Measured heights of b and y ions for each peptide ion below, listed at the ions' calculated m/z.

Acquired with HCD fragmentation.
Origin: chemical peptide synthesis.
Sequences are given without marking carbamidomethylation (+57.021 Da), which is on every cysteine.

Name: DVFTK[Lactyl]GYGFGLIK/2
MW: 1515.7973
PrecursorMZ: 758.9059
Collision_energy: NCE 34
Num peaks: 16
147.1128 20 y1
215.1026 49 b2
260.1969 23 y2
362.1711 15 b3
373.2809 6 y3
430.3024 26 y4
463.2187 7 b4
527.8002 8 y9^2
577.3708 11 y5
578.3240 5 y10^2
634.3923 33 y6
797.4556 20 y7
854.4771 100 y8
1054.5931 45 y9
1155.6409 33 y10
1302.7092 14 y11

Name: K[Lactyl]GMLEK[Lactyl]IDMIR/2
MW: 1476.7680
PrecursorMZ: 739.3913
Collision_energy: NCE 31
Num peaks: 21
175.1190 28 y1
258.1448 51 b2
288.2030 8 y2
316.1596 3 b5^2
389.1853 100 b3
419.2435 24 y3
472.7597 1 b7^2
488.7602 2 y7^2
502.2694 13 b4
534.2704 28 y4
545.3022 2 y8^2
610.8225 2 y9^2
631.3120 7 b5
647.3545 24 y5
831.4280 7 b6
847.4706 41 y6
976.5132 58 y7
1059.5391 1 b8
1089.5973 51 y8
1220.6377 25 y9
1277.6592 26 y10

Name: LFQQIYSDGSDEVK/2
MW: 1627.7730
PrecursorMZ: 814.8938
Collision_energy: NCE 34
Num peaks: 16
147.1128 13 y1
246.1812 16 y2
261.1598 22 b2
375.2238 11 y3
389.2183 26 b3
490.2508 9 y4
517.2769 23 b4
577.2828 5 y5
630.3610 6 b5
634.3043 40 y6
749.3312 23 y7
836.3632 56 y8
999.4266 100 y9
1112.5106 46 y10
1240.5692 18 y11
1368.6278 5 y12

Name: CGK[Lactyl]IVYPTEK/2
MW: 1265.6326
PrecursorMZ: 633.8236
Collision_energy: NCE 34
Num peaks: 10
147.1128 20 y1
276.1554 14 y2
377.2031 10 y3
474.2558 100 y4
525.2975 2 y8^2
637.3192 41 y5
736.3876 40 y6
849.4716 39 y7
1049.5878 7 y8
1106.6093 7 y9

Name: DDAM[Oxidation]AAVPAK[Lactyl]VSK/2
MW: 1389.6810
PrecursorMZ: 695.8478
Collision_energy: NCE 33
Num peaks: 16
147.1128 19 y1
231.0612 13 b2
234.1448 21 y2
302.0983 39 b3
333.2133 5 y3
449.1337 17 b4
520.1708 11 b5
533.3293 8 y4
591.2079 15 b6
604.3665 4 y5
690.2763 3 b7
701.4192 100 y6
800.4876 32 y7
871.5247 34 y8
942.5618 34 y9
1089.5973 3 y10

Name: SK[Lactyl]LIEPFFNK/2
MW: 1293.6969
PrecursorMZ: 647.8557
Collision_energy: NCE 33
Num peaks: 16
147.1128 6 y1
261.1557 20 y2
288.1554 99 b2
391.1976 4 y6^2
401.2395 50 b3
408.2242 25 y3
504.2816 1 y8^2
514.3235 3 b4
555.2925 7 y4
643.3661 1 b5
652.3453 100 y5
781.3879 21 y6
887.4873 1 b7
894.4720 36 y7
1007.5560 52 y8
1034.5557 1 b8

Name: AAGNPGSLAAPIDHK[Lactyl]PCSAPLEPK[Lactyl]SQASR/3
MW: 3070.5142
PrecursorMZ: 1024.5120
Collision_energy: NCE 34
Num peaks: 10
143.0815 27 b2
175.1190 59 y1
200.1030 17 b3
314.1459 27 b4
423.2274 13 y7^2
592.8171 25 y10^2
739.3734 72 b9
845.4476 77 y7
974.4902 23 y8
1184.6270 100 y10

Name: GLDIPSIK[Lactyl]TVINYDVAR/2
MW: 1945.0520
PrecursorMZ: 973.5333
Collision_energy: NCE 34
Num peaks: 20
171.1128 27 b2
175.1190 11 y1
246.1561 4 y2
286.1397 70 b3
345.2245 20 y3
399.2238 3 b4
460.2514 4 y4
583.3086 3 b6
623.3148 6 y5
625.8406 1 y10^2
682.3826 1 y11^2
737.3577 17 y6
774.4250 9 y13^2
850.4418 26 y7
949.5101 22 y8
1050.5579 51 y9
1250.6740 51 y10
1363.7579 11 y11
1450.7900 17 y12
1547.8428 100 y13

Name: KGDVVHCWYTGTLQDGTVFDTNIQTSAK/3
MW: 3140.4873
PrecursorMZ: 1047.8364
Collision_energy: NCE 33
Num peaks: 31
147.1128 14 y1
301.1506 8 b3
305.1819 11 y3
400.2191 10 b4
406.2296 24 y4
499.2875 16 b5
534.2882 30 y5
573.2635 11 b9^2
636.3464 26 b6
647.3723 16 y6
652.2980 9 b11^2
702.8219 17 b12^2
761.4152 14 y7
796.3770 26 b7
823.3932 10 b14^2
862.4629 36 y8
880.9067 12 b15^2
959.9412 7 b17^2
977.4898 43 y9
982.4564 22 b8
1124.5582 100 y10
1145.5197 31 b9
1223.6266 33 y11
1246.5674 17 b10
1303.5889 10 b11
1324.6743 10 y12
1381.6958 29 y13
1404.6365 22 b12
1496.7228 28 y14
1517.7206 10 b13
1624.7812 8 y15

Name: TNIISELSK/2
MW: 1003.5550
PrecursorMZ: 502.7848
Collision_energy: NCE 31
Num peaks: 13
147.1128 91 y1
216.0979 100 b2
234.1448 25 y2
329.1819 24 b3
347.2289 13 y3
442.2660 3 b4
476.2715 3 y4
563.3035 66 y5
658.3406 23 b6
676.3876 70 y6
771.4247 3 b7
789.4716 27 y7
903.5146 8 y8

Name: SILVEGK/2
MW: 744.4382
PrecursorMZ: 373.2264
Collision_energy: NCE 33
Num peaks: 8
147.1128 36 y1
201.1234 51 b2
204.1343 100 y2
314.2074 2 b3
333.1768 72 y3
432.2453 63 y4
545.3293 56 y5
658.4134 2 y6

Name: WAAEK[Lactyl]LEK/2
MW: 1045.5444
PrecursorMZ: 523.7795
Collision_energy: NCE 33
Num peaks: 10
147.1128 16 y1
258.1237 18 b2
276.1554 11 y2
329.1608 3 b3
389.2395 18 y3
458.2034 3 b4
589.3555 22 y4
718.3981 23 y5
789.4352 100 y6
860.4724 94 y7

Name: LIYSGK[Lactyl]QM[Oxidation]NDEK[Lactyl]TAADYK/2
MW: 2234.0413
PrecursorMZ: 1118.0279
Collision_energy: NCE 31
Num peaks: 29
147.1128 32 y1
227.1754 71 b2
310.1761 93 y2
390.2387 19 b3
425.2031 74 y3
477.2708 10 b4
496.2402 70 y4
534.2922 6 b5
567.2773 100 y5
668.3250 61 y6
734.4083 17 b6
851.3854 15 y13^2
862.4669 9 b7
868.4411 58 y7
870.4114 6 b14^2
879.8962 9 y14^2
923.4122 30 y15^2
997.4836 9 y8
1004.9438 39 y16^2
1061.4858 4 y17^2
1112.5106 17 y9
1123.5452 2 b9
1226.5536 42 y10
1238.5721 2 b10
1373.5890 45 y11
1501.6475 10 y12
1701.7635 1 y13
1758.7850 2 y14
1845.8171 11 y15

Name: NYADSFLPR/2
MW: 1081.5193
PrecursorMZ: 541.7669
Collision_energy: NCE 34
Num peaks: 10
175.1190 20 y1
272.1717 19 y2
278.1135 17 b2
349.1506 10 b3
385.2558 9 y3
532.3242 13 y4
619.3562 49 y5
734.3832 53 y6
805.4203 100 y7
968.4836 5 y8